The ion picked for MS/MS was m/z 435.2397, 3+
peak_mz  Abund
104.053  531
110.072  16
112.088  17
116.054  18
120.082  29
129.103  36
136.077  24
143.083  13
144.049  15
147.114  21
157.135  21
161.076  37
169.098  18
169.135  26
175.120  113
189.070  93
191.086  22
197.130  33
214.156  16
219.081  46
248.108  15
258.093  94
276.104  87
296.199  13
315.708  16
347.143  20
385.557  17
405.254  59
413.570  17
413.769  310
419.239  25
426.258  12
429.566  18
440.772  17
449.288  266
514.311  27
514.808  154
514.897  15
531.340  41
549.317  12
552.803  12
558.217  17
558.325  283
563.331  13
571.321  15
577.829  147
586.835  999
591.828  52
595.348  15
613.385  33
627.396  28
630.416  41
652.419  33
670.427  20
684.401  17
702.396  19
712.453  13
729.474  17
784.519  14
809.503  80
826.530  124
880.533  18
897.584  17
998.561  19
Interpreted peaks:
104.05  immonium M
112.09  immonium R-NH3
161.08  a2
169.10  internal AP
169.14  internal PV-CO
175.12  y1
189.07  b2
191.09  internal SM-CO
197.13  internal PV
219.08  internal SM
248.11  a3
258.09  b3-H2O
276.10  b3
296.20  internal PVV
315.71  y5^2
347.14  internal GSMA
405.25  y7-NH3^2
413.77  y7^2
429.57  precursor-NH3^3
440.77  y8-NH3^2
449.29  y8^2
514.31  y4-NH3
514.81  y9^2
531.34  y4
549.32  y10-H2O^2
558.33  y10^2
577.83  y11-H2O^2
586.84  y11^2
613.39  y5-NH3
652.42  internal PVVSLR
712.45  y6-NH3
729.47  y6
809.50  y7-NH3
826.53  y7
880.53  y8-NH3
Candidate: MGSMAPVVSLRR
Estimated probability: 99%
Precursor error: +5.5 ppm | Bond coverage: 9 of 11 | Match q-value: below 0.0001

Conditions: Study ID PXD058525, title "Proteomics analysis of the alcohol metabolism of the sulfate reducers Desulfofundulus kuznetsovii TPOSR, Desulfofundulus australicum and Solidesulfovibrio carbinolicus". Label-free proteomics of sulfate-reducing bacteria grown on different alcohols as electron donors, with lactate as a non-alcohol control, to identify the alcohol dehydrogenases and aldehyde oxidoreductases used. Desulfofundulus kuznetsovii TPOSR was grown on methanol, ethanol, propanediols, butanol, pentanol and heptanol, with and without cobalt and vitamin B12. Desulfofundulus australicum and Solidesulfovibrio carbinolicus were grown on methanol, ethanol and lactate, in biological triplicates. Sample conditions: material: cells; genotype: wild type; treatment: electron donor: methanol; dose: 20 mM; medium: sulfate basal medium with cobalt and vitamin B12; time: mid-exponential phase. Proteolysis was carried out with trypsin. Instrument and fragmentation method: Orbitrap Exploris 480, HCD.